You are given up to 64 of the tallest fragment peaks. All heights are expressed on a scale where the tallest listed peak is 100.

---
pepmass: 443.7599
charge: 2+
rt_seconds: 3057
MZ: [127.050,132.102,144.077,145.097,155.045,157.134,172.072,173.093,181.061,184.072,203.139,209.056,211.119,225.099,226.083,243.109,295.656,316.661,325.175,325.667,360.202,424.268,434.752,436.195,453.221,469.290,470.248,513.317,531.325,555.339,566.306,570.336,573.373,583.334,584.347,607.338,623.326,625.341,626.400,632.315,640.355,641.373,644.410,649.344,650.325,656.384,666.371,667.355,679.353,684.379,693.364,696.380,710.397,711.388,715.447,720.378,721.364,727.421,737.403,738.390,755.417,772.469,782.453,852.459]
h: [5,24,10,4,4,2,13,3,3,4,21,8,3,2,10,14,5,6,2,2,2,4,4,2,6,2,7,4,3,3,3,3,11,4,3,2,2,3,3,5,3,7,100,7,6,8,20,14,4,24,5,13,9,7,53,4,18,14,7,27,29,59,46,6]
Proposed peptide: NGAARLTAL (prob. 99%)
PTMs: none
Formula: C37H67N13O12
Mass error: +2.3 ppm
Precursor neutral mass: 885.505 Da
Residues the ladder does not order: none
Annotation: 644.41 (y(6)); 772.47 (y(8)); 715.45 (y(7)); 755.42 (b(8)); 738.39 (b(8)-NH3); 132.10 (y(1)); 684.38 (b(7)); 203.14 (y(2)); 666.37 (b(7)-H2O); 243.11 (b(3)); 727.42 (a(8)); 667.36 (b(7)-NH3); 172.07 (b(2)); 573.37 (y(5)); 226.08 (b(3)-NH3); 144.08 (a(2)); 656.38 (a(7)); 470.25 (b(5)); 737.40 (b(8)-H2O); 453.22 (b(5)-NH3); 583.33 (b(6)); 155.05 (b(2)-NH3); 434.75 (prec-H2O^2); 145.10 (internal TA-CO); 566.31 (b(6)-NH3); 555.34 (a(6)); 173.09 (internal TA); 626.40 (y(6)-H2O); 225.10 (b(3)-H2O)

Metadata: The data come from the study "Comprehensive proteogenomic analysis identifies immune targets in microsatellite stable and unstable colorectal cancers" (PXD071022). Organism of origin: Homo sapiens. Sample details: material: primary tumor tissue (colon); clinical group: colorectal adenocarcinoma; extract: HLA class I peptides (W6/32 immunoprecipitation). No protease step here; the peptides were measured undigested. Instrument for these spectra: Orbitrap Ascend.